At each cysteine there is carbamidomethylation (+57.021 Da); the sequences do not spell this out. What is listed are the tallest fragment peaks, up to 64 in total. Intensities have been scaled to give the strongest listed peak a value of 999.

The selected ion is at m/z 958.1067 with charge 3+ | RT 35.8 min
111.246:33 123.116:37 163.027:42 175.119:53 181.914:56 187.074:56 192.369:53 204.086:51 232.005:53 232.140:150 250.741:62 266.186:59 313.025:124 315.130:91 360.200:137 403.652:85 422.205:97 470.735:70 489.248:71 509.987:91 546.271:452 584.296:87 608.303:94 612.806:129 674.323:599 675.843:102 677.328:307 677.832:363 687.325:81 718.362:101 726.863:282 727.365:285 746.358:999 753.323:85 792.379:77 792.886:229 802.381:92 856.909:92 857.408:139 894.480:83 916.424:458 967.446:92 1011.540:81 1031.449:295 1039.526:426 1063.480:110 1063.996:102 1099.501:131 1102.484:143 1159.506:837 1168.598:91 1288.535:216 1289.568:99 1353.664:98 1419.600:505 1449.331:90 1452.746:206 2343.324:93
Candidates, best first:
1. RPQYSNPPVQGEVMEGADNQGAGEQGR via the M+1 peak 0.90
Modifications: none
Calculated mass: 2870.3002 Da
Matched intensity: 83%
What each peak is: 175.12 = y1; 232.14 = y2; 315.13 = int QGE; 360.20 = y3; 422.21 = b7^2; 470.74 = b8^2; 489.25 = y4; 546.27 = y5; 584.30 = b10^2; 608.30 = int PPVQGE; 612.81 = b11^2; 674.32 = y7; 677.33 = b12^2; 677.83 = b12^2 isotope; 718.36 = b13-17^2; 726.86 = b13^2; 727.37 = b13^2 isotope; 746.36 = b6; 792.38 = b14^2; 792.89 = b14^2 isotope; 802.38 = y8; 856.91 = b15^2; 857.41 = b15^2 isotope; 916.42 = y9; 1011.54 = a9; 1031.45 = y10; 1039.53 = b9; 1063.48 = y21^2; 1099.50 = b20^2; 1102.48 = y11; 1159.51 = y12; 1288.54 = y13; 1353.66 = b12; 1419.60 = y14; 1452.75 = b13

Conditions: Material from Homo sapiens was analysed. The proteins underwent trypsin digestion. Fragmentation | HCD.